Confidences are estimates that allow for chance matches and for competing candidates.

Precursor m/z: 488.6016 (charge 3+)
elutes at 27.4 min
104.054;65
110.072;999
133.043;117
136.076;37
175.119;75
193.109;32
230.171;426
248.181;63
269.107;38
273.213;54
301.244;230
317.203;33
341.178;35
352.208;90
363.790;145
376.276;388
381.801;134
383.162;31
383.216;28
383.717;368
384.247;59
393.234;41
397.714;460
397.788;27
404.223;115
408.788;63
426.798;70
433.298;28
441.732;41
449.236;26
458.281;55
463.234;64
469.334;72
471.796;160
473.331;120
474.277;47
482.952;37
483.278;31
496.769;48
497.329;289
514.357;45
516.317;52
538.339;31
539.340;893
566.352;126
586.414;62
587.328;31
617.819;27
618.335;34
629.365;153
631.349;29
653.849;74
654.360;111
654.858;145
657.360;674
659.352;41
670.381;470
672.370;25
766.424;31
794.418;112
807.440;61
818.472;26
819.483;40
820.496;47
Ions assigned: 376.276 is y1; 539.340 is y2; 670.381 is y3; 807.440 is y4; 404.223 is y4^2; 384.247 is b2; 497.329 is b3; 657.360 is b4; 794.418 is b5; 397.714 is b5^2; 463.234 is b6^2; 469.334 is a3; 629.365 is a4; 766.424 is a5; 269.107 is int. HM; 104.054 is immonium M; 110.072 is immonium H; 133.043 is immonium C(cam); 136.076 is immonium Y; 230.171 is whole tag
Call: (tmt)-PGLC(cam)HMYK(tmt) [high]
Modified residues: a TMT 6/10/11-plex tag on the N-terminus, carbamidomethylation on C4 and a TMT 6/10/11-plex tag on K8
Calculated mass: 1462.7831 Da
Intensity explained: 64%
Backbone bonds with an ion: 6 of 7
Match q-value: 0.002
Protein: Isoform 4 of Myelin basic protein (Mbp, P04370-4)
Location: 76-83
Taxon: Mus musculus
Measured neutral mass: 1462.783 Da
Order taken from the database: P1-G2

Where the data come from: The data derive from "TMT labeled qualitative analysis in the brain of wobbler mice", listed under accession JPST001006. Sample from Mus musculus. The study compares brain proteomes of wobbler mice, a model of amyotrophic lateral sclerosis (ALS), with wild-type littermates. Samples were TMT-labelled, pooled and fractionated at high pH; each run is one fraction of the pooled mixture. Conditions of this sample: material: brain; tmt mix: wobbler and wild type; fraction: 5. Digested with trypsin. Measured on Q Exactive.